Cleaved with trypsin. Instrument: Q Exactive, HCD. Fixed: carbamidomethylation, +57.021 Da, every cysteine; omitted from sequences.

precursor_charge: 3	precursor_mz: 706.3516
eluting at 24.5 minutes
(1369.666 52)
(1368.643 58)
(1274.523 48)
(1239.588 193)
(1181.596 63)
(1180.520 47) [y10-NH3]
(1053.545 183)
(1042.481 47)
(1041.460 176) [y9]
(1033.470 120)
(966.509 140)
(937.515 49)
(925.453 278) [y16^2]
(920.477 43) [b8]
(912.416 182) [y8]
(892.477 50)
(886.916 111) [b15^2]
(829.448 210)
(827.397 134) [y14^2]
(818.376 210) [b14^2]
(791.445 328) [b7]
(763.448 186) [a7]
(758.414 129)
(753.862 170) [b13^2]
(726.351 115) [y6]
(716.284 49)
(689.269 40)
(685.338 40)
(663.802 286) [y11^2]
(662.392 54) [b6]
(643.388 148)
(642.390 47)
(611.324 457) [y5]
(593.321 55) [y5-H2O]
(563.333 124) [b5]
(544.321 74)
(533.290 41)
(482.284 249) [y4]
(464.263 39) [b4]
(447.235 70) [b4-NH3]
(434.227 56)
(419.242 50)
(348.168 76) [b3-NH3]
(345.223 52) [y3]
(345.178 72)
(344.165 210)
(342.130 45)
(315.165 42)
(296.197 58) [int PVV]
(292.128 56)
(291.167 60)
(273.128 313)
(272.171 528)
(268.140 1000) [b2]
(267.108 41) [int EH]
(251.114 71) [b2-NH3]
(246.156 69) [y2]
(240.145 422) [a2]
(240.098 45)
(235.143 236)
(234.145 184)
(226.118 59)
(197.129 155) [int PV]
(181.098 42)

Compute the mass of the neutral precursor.
2116.033 Da, which is the difference m/z − 1.00728 multiplied by 3.

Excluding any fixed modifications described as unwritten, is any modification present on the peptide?
Yes. What should be reported: cyclisation to pyroglutamate on the N-terminus.

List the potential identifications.
(pyro)-QRPVVVEEREGEDEHVAR - 99%

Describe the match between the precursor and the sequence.
That is an error of +1.5 ppm, since the calculated m/z is 706.3505.

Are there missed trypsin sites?
Missed cleavages: 1; C-terminal to R9.

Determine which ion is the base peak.
The peak at m/z 268.140 comes from b2, that is, the first 2 residues (QR), charge 1+.